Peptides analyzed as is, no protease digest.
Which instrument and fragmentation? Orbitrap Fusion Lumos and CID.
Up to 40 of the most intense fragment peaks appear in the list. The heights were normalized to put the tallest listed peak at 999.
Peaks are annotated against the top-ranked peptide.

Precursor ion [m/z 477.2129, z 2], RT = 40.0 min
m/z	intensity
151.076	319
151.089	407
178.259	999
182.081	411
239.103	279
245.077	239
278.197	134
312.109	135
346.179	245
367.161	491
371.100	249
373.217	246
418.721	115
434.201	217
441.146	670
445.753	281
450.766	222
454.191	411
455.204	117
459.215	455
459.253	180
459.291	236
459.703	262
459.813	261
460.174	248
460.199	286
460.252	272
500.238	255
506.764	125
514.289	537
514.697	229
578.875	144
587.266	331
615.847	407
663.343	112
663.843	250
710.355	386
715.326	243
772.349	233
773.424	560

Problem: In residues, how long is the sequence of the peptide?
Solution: Residues: 9.

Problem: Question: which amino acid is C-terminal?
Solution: Tyrosine [Y].

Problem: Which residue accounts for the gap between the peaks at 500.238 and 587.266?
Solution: For a gap of 87.028, the match is serine (S), with residue mass 87.032.

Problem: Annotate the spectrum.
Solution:
- 182.081: y1
- 239.103: y2
- 367.161: y4
- 454.191: y5
- 500.238: b4
- 587.266: b5
- 715.326: b7
- 772.349: b8

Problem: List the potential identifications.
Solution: EEQLSGAGY
Match probability: 95%

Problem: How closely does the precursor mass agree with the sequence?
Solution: Theoretical m/z 477.2142; mass error -2.7 ppm.

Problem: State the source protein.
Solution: EP300-interacting inhibitor of differentiation 1 (EID1, Q9Y6B2), residues 114 to 122.